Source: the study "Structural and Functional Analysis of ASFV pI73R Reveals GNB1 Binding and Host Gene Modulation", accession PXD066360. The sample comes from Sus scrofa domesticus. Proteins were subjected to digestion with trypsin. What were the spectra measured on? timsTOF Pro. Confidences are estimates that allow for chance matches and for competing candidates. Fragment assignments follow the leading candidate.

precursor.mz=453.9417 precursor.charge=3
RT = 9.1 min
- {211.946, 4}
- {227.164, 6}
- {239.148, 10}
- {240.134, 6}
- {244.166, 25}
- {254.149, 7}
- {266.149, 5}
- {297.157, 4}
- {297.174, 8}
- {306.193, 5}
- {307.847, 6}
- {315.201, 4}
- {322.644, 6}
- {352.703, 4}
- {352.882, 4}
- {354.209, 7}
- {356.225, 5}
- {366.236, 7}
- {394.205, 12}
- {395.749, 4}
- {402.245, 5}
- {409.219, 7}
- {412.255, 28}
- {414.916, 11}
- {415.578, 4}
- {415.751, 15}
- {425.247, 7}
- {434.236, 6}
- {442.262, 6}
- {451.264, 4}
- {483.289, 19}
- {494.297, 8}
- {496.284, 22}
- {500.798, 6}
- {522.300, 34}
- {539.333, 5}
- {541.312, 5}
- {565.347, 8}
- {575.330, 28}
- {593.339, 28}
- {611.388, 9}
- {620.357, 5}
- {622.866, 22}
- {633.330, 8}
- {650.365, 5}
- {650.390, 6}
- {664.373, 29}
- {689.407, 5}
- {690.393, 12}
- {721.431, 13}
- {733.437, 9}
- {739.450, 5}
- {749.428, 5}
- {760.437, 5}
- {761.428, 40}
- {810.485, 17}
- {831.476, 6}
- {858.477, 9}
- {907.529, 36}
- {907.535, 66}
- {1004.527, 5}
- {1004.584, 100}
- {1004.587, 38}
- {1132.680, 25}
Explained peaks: 244.166 y2 +PK | 315.201 y3 +A | 412.255 y4 +P | 483.289 y5 +A | 611.388 y6 +K | 306.193 y6^2+ | 739.450 y7 +Q | 810.485 y8 +A | 907.535 y9 +P | 1004.587 y10 +P | 1132.680 y11 +K | 356.225 b3 +VQK | 749.428 b7 | 721.431 a7 | 240.134 APA internal | 266.149 PPA internal | 297.157 PAQ internal | 394.205 PPAQ internal | 425.247 PAQK internal | 451.264 QKPP internal | 496.284 PAQKA internal | 522.300 PPAQK internal | 593.339 PPAQKA internal
Proposed peptide: VQKPPAQKAPAPK - 99%
Mods: none
Chemical formula: C62H106N18O16
Monoisotopic mass: 1358.8034 Da
Precursor mass error: -0.1 ppm
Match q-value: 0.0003
Measured neutral mass: 1358.803 Da
Stretches of unproven order: V1-Q2, P12-K13